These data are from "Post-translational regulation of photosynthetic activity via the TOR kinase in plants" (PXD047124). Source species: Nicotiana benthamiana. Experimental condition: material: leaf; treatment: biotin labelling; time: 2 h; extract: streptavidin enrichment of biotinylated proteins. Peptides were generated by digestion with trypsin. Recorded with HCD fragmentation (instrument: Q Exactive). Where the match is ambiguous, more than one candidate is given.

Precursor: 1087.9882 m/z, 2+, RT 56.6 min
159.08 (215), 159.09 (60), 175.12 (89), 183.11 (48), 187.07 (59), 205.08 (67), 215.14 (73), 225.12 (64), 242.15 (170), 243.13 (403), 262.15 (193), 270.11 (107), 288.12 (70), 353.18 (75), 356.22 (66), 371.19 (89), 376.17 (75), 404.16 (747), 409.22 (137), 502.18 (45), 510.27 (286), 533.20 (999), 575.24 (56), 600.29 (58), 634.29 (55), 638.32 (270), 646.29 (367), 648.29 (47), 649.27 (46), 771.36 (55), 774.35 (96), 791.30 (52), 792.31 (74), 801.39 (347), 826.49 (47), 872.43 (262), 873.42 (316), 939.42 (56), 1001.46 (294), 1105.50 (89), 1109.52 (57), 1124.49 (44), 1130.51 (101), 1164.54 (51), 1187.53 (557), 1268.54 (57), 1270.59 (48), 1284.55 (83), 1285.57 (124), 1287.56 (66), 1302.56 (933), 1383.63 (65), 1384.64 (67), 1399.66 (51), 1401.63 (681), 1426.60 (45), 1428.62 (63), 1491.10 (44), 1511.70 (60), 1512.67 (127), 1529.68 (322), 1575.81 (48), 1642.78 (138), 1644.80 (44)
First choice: C[+39.9949]FLELQVDGEEAYQTFSR (confidence 70%)
Measured neutral mass: 2173.962 Da
Explained peaks:
533.20,b4+
1302.56,y11+
404.16,b3+
1401.63,y12+
1187.53,y10+
243.13,internal-LE
646.29,b5+
801.39,y6+
1529.68,y13+
873.42,b7+
1001.46,y8+
510.27,y4+
638.32,y5+
872.43,y7+
159.08,internal-GE-CO
262.15,y2+
242.15,internal-LQ
1642.78,y14+
409.22,y3+
1512.67,y13-NH3+
1130.51,y9+
774.35,b6+
371.19,internal-ELQ
175.12,y1+
1284.55,y11-H2O+
353.18,internal-ELQ-H2O
376.17,a3+
215.14,internal-LE-CO
1384.64,y12-H2O+ isotope
356.22,internal-LEL
1383.63,y12-H2O+
225.12,internal-LE-H2O
1511.70,y13-H2O+
187.07,internal-GE